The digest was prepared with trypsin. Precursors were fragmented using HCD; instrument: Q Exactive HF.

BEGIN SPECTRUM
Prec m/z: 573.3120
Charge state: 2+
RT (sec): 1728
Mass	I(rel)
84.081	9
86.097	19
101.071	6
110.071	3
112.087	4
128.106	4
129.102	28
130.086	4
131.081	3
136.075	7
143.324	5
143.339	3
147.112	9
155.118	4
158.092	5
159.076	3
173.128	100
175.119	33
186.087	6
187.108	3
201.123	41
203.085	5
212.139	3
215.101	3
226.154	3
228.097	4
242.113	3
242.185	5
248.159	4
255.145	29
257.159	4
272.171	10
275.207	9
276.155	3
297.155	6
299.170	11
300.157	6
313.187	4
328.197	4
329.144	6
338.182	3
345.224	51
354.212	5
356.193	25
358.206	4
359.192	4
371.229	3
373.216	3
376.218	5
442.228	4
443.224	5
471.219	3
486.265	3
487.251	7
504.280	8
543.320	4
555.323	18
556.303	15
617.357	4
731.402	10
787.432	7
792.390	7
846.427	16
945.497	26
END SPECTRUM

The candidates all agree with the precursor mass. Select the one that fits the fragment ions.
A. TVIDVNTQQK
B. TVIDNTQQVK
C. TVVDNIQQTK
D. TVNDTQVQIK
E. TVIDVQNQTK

Answer: C

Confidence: 99%
Fragment annotation:
  84.081 immonium K-NH3
  86.097 immonium L/I
  101.071 immonium Q
  129.102 y1-H2O+
  130.086 y1-NH3+
  147.112 y1+
  173.128 a2+
  187.108 internal VD-CO
  201.123 b2+
  215.101 internal VD
  248.159 y2+
  329.144 internal VDN
  356.193 internal NIQ
  358.206 y3-H2O+
  359.192 y3-NH3+
  376.218 y3+
  442.228 internal VDNI
  471.219 internal DNIQ
  486.265 y4-H2O+
  487.251 y4-NH3+
  504.280 y4+
  617.357 y5+
  731.402 y6+
  846.427 y7+
  945.497 y8+